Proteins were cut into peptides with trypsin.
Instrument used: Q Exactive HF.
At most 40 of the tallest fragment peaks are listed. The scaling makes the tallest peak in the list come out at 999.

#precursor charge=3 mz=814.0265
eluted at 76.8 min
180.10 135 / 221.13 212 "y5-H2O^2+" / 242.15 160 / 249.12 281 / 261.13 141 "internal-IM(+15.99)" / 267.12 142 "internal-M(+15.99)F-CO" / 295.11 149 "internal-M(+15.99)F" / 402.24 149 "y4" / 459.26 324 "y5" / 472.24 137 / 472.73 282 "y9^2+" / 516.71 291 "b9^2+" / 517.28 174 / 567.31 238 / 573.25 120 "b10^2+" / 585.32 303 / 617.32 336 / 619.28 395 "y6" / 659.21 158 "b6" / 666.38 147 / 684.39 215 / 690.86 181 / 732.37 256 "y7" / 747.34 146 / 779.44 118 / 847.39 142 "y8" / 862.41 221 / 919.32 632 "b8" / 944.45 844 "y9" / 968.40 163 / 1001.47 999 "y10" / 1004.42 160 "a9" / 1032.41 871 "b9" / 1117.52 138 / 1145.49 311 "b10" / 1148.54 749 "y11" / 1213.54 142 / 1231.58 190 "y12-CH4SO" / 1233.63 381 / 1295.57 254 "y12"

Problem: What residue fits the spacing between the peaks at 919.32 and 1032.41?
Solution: For a gap of 113.09, the match is leucine or isoleucine (L/I), with residue mass 113.08.

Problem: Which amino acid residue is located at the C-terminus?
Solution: Lysine, K.

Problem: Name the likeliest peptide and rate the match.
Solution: DM(+15.99)HGDSPYLIM(+15.99)FGPDIC(+57.02)GPGTK, 0.99

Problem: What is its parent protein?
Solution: Calreticulin (A0A7M6UNP1), residues 120 to 141; it is shared, with other genes numbering 2.